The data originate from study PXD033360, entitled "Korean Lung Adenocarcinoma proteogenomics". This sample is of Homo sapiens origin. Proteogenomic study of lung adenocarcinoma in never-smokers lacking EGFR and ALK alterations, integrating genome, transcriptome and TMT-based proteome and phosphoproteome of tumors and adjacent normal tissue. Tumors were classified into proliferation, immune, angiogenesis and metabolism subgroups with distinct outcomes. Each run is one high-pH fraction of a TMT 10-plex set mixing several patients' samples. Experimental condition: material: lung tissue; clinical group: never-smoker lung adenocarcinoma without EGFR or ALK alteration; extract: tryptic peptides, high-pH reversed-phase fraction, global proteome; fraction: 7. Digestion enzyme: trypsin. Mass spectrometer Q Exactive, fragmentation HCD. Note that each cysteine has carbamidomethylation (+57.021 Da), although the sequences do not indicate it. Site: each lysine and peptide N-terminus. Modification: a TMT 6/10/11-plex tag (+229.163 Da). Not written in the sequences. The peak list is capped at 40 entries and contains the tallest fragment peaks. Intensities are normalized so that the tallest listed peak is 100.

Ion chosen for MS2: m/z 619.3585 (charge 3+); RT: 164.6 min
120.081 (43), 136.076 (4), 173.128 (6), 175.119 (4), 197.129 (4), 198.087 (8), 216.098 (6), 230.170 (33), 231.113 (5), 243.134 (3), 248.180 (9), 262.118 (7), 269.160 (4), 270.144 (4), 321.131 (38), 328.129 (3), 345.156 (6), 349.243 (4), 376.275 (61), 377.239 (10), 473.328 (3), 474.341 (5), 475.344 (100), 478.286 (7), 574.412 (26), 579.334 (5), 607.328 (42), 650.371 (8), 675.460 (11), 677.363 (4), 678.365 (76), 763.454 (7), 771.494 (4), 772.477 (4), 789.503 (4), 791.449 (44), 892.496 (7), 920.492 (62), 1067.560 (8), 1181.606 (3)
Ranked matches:
1. FTEALEFNTVVK, probability 99%
Elemental formula: C81[13C]8H140N16[15N]2O24
Bond coverage: 11 of 11
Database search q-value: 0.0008
From protein: Leiomodin-1 (LMOD1, P29536)
Organism: Homo sapiens
Precursor neutral mass: 1855.054 Da
What each peak is: 376.28 is y1; 475.34 is y2; 574.41 is y3; 675.46 is y4; 789.50 is y5; 377.24 is b1; 478.29 is b2; 607.33 is b3; 678.37 is b4; 791.45 is b5; 920.49 is b6; 1067.56 is b7; 1181.61 is b8; 771.49 is y5-18; 772.48 is y5-17; 349.24 is a1; 579.33 is a3; 650.37 is a4; 763.45 is a5; 892.50 is a6; 198.09 is internal-NT-18; 216.10 is internal-NT; 243.13 is internal-LE; 262.12 is internal-FN; 120.08 is immonium F; 230.17 is tag ion